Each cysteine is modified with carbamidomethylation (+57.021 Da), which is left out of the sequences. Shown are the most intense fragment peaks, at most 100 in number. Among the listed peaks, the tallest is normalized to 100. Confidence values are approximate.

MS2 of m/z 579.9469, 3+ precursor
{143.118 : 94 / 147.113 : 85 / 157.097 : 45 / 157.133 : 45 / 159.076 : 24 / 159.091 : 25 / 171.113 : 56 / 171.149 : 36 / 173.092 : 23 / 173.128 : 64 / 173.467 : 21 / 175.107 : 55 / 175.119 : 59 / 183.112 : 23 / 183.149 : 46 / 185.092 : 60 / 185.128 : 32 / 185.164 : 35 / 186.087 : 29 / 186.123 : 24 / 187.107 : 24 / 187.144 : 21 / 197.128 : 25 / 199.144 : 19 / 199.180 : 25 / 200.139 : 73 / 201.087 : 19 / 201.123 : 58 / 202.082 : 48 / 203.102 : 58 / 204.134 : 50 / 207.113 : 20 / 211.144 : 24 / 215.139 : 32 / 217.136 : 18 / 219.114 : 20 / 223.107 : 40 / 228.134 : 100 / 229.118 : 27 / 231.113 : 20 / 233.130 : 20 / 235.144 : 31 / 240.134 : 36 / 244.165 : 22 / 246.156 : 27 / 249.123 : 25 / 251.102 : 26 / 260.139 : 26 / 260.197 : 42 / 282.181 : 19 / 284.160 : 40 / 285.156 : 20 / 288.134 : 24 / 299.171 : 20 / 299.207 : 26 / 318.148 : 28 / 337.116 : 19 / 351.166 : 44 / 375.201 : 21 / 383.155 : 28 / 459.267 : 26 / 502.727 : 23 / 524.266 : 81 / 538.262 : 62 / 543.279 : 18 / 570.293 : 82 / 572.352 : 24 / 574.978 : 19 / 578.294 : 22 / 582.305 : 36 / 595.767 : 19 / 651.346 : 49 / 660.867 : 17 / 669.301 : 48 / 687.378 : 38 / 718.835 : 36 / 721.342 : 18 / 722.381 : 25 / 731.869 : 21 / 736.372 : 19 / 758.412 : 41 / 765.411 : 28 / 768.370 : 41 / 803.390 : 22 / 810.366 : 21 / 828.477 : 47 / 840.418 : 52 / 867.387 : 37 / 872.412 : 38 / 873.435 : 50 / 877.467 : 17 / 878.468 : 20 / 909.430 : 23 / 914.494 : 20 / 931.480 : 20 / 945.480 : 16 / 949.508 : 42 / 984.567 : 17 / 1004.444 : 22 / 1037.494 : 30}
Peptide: TTVVFWHGM[+15.9949]TGTQEK
Reliability: 99%
Other candidates: none in contention
Modified residues: oxidation on M9; Molecular formula: C77H116N20O24S; Calculated mass: 1736.8192 Da; Precursor error: -0.2 ppm; Bond coverage: 8 of 14; Neutral mass: 1736.819 Da
Matched peaks: 147.113 is y1; 810.366 is y7; 867.387 is y8; 1004.444 is y9; 502.727 is y9²⁺; 595.767 is y10²⁺; 669.301 is y11²⁺; 718.835 is y12²⁺; 768.370 is y13²⁺; 203.102 is b2; 803.390 is y8-CH4SO; 736.372 is y13-CH4SO²⁺; 185.092 is b2-H2O; 284.160 is b3-H2O; 175.107 is a2; 159.091 is imm W
Looks chimeric with: QGVDADINGLR (2+, m/z 579.30): 175.119 is y1; 186.087 is b2; 285.156 is b3; 459.267 is y4; 572.352 is y5; 687.378 is y6; 758.412 is y7

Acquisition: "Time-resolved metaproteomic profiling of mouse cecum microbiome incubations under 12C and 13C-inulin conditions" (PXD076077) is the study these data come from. Cleaved with trypsin. The spectra come from Orbitrap Fusion, and fragmentation was by HCD.